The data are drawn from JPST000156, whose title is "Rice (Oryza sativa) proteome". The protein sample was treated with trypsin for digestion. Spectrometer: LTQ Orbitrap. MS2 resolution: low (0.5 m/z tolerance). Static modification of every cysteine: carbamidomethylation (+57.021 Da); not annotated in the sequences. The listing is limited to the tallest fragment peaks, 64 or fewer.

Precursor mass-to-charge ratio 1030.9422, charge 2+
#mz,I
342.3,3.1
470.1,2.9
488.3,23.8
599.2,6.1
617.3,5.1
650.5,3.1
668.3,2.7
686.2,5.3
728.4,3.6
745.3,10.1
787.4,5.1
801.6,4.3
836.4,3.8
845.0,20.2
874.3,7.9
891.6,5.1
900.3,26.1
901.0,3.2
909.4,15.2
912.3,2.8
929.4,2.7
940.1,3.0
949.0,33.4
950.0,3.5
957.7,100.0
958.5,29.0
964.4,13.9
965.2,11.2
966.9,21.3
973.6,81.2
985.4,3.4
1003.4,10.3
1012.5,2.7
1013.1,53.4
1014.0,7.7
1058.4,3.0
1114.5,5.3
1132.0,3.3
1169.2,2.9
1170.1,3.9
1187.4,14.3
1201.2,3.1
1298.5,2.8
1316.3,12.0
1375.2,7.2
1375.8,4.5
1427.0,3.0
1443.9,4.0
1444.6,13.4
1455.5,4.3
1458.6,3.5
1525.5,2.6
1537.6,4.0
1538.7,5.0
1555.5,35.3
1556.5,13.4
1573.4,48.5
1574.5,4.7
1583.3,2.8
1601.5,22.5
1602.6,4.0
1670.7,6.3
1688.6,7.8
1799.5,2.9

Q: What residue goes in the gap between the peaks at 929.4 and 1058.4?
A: The gap is 129.0, which matches glutamate (E), residue mass 129.0.

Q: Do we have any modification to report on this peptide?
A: No reportable modification.

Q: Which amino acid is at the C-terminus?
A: Lysine, written K.

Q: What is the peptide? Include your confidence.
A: DKESPENEEEEKEPEDK
Chance of being right: 0.99

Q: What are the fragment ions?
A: 957.7 -> b(16)++, 973.6 -> y(16)++, 1573.4 -> b(13), 1555.5 -> b(13)-H2O, 949.0 -> b(16)-H2O++, 900.3 -> b(15)++ or y(15)-H2O++, 488.3 -> y(4), 1601.5 -> y(13), 845.0 -> y(14)++, 909.4 -> y(15)++, 1187.4 -> b(10), 964.4 -> y(16)-H2O++, 1444.6 -> b(12), 1316.3 -> b(11), 1003.4 -> y(8), 745.3 -> y(6), 874.3 -> y(7), 1688.6 -> y(14), 599.2 -> y(5)-H2O, 686.2 -> b(6), 1114.5 -> y(9)-H2O, 617.3 -> y(5), 1574.5 -> b(13) M+1, 1602.6 -> y(13) M+1, 985.4 -> y(8)-H2O, 1058.4 -> b(9), 470.1 -> y(4)-H2O, 912.3 -> b(8)-NH3, 1298.5 -> b(11)-H2O, 929.4 -> b(8), 668.3 -> b(6)-H2O